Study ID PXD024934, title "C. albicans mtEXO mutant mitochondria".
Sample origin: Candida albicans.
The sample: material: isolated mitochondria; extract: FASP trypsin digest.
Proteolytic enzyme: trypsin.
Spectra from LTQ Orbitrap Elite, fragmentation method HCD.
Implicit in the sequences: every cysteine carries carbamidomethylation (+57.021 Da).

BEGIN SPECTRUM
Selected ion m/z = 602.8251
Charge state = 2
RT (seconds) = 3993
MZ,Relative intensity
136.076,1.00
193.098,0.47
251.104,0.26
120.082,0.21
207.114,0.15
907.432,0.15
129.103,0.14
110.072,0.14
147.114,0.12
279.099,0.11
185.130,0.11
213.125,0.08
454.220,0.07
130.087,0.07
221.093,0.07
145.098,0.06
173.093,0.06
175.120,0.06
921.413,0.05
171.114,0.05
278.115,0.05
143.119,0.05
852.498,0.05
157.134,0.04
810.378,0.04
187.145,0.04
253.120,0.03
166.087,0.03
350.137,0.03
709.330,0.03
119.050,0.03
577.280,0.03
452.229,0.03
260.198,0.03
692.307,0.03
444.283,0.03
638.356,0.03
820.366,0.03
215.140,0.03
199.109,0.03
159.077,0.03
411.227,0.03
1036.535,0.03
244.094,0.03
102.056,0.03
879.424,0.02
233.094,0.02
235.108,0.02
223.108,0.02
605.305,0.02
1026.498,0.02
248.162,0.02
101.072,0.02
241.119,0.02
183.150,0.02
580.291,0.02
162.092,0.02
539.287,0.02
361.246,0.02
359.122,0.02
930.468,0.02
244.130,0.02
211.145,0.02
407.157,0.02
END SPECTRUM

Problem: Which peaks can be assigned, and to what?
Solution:
- 101.072: imm Q
- 102.056: imm E
- 136.076: imm Y
- 157.134: a2+
- 175.120: y1+
- 185.130: b2+
- 278.115: internal GYG
- 452.229: y4+
- 454.220: y8++
- 580.291: y5+
- 692.307: y6-NH3+
- 709.330: y6+
- 810.378: y7+
- 907.432: y8+

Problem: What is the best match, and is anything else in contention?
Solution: LALPTEQGYGR, 0.99

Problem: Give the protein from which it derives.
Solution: SAM complex subunit (SAM35, A0A1D8PFY3), residues 71 to 81.

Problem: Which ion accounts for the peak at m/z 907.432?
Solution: Assignment for m/z 907.432: y8+, i.e. the last 8 residues (PTEQGYGR), charge 1+.